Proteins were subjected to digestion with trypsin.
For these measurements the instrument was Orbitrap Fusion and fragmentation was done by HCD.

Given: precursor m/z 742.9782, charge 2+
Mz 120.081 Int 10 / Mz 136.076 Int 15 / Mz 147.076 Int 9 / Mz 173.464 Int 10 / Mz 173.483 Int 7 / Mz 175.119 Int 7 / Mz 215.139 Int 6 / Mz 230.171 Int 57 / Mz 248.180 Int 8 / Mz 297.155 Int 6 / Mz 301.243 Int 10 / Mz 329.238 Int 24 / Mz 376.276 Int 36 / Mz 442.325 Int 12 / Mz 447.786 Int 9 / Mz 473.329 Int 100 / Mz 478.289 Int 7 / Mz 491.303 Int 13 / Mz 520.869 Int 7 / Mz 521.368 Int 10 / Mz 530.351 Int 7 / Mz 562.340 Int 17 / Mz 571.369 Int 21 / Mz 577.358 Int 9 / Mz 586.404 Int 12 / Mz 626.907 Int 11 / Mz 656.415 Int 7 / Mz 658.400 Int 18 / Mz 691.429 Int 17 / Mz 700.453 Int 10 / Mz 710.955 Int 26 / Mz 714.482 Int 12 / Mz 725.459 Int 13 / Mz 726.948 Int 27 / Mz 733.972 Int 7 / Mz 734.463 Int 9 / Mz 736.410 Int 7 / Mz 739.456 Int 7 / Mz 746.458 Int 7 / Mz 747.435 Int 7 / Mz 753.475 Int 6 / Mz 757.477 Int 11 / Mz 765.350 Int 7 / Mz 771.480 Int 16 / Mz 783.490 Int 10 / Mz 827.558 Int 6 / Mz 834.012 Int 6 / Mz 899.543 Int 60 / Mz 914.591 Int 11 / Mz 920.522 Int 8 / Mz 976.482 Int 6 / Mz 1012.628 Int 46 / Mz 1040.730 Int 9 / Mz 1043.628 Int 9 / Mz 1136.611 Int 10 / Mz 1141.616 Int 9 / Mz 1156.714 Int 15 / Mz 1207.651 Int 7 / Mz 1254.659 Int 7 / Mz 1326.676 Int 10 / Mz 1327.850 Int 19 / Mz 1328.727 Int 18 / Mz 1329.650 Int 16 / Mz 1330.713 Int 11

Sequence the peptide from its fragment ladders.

The precursor appears at m/z 742.9782 with charge 2+; its neutral mass is 1483.942 Da.

The y ladder begins at 19.018 (water plus a proton) and is read from the C-terminus:
y1 376.276: +357.258 = K(+229.16)
y2 473.329: +97.053 = P
y3 586.404: +113.075 = L/I
y4 714.482: +128.078 = Q
y5 827.558: +113.076 = L/I
y6 914.591: +87.033 = S
y7 1043.628: +129.037 = E
y8 1156.714: +113.086 = L/I
MH+ minus the last y ion: 328.24 = V with the terminal +229.16

b series, reading in from the N-terminus, initial value a proton (1.007):
b1 329.238: +328.231 = V with the terminal +229.16
b2 442.325: +113.087 = L/I
b3 571.369: +129.044 = E
b4 658.400: +87.031 = S
b5 771.480: +113.080 = L/I
b6 899.543: +128.063 = Q
b7 1012.628: +113.085 = L/I
Difference between MH+ less water and the last b ion: 454.31 = maybe K(+229.16) + P; order not shown

(tmt)-VLESIQIPK(tmt), calculated mass 1483.938 Da, is the peptide that was matched. The ladders do not distinguish L from I.

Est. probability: 99%
Assigned peaks:
- 473.33: y2
- 899.54: b6
- 230.17: intact tag
- 1012.63: b7
- 376.28: y1
- 329.24: b1
- 571.37: b3
- 658.40: b4
- 771.48: b5
- 1156.71: y8
- 586.40: y3
- 714.48: y4
- 442.33: b2
- 914.59: y6
- 301.24: a1
- 1043.63: y7
- 734.46: parent-17^2
- 733.97: parent-18^2
- 827.56: y5
- 753.48: b5-18